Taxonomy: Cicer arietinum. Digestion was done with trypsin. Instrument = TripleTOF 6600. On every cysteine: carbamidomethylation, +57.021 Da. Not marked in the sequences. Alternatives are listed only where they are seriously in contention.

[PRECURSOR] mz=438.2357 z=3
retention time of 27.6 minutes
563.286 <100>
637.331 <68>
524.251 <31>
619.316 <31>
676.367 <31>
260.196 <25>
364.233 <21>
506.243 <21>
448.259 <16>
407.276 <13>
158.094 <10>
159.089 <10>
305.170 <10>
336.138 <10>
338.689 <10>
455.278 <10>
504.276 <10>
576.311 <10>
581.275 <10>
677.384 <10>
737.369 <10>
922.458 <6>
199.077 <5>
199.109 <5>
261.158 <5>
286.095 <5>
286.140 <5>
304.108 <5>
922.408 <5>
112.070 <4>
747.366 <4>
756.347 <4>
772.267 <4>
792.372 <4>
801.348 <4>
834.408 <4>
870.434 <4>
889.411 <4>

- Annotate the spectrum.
  y2 260.20 | y4 448.26 | y5 563.29 | y6 676.37 | y6^2 338.69 | b5 524.25 | b6 637.33 | b9 922.46 | b6-H2O 619.32 | internal IDG 286.14

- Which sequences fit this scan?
  LGHDTIIDGMLK, probability 0.99

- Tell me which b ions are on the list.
  b5, b6 and b9.

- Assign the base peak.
  What appears at m/z 563.286 is y5, namely the last 5 residues (DGMLK), charge 1+.